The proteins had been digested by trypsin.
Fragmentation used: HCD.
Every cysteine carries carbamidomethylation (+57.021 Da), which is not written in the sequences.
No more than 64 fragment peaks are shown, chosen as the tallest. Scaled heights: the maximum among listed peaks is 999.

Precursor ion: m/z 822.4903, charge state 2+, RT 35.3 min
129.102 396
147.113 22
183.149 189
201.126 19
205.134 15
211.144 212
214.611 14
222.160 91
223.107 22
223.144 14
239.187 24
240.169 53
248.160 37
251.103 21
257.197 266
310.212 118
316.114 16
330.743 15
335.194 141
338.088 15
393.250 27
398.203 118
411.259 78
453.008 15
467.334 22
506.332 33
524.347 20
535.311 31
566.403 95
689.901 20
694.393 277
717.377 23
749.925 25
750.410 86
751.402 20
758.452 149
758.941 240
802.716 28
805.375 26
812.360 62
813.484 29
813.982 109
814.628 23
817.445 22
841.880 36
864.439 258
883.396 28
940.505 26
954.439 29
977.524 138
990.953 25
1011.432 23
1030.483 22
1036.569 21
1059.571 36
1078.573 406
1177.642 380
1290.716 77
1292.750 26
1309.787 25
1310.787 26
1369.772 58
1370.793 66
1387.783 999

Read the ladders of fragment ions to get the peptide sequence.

Taking the precursor at m/z 822.4903 with its charge of 2+, we get a neutral mass of 1642.966 Da.

y series from the C-terminal end, starting value H2O + H+ (19.018):
y1 147.113: +128.095 = K
y2 248.160: +101.047 = T
y3 335.194: +87.034 = S
y5 535.311: +200.117 = a mass that would fit L/I + S, or T + V
y7 750.410: +215.099 = a mass that would fit N + T, or Q + S
y8 864.439: +114.029 = N
y9 977.524: +113.085 = L/I
y10 1078.573: +101.049 = T
y11 1177.642: +99.069 = V
y12 1290.716: +113.074 = L/I
y13 1387.783: +97.067 = P
From the final y ion to the whole peptide (MH+): 256.19 = tentatively K + K

b-ion ladder, read starting at the N-terminus, from a single proton (1.007):
b2 257.197: +256.190 = tentatively K + K
b4 467.334: +210.137 = a mass that would fit L/I + P
b5 566.403: +99.069 = V
b ion 1309.787: +743.384 = a stretch that the mass alone does not identify
End of the b ladder to MH+ - H2O: 316.18 = a stretch that the mass alone does not identify

Partial sequence: (256.190 Da)PLVTLN(215.099 Da)(200.117 Da)STK. Leu and Ile weigh the same, so both are written L.

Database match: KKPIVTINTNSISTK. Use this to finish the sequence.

KK weighs 256.190, for the gap of 256.190.
TN weighs 215.091, for the gap of 215.099.
SI weighs 200.116, for the gap of 200.117.
Total: 1642.962 Da calculated, 1642.966 Da from the precursor.

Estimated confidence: 99%
Interpreted peaks: 129.102 y1-H2O+, 147.113 y1+, 183.149 int. PI-CO, 211.144 int. PI, 239.187 b2-H2O+, 240.169 b2-NH3+, 248.160 y2+, 257.197 b2+, 310.212 int. PIV, 335.194 y3+, 411.259 int. PIVT, 467.334 b4+, 524.347 int. PIVTI, 535.311 y5+, 566.403 b5+, 689.901 b13-H2O++, 694.393 y13++, 749.925 y14-NH3++, 750.410 y7+, 758.452 y14++, 813.484 precursor-H2O++, 813.982 precursor-NH3++, 864.439 y8+, 977.524 y9+, 1078.573 y10+, 1177.642 y11+, 1290.716 y12+, 1292.750 b12-NH3+, 1309.787 b12+, 1310.787 b12+ M+1, 1369.772 y13-H2O+, 1387.783 y13+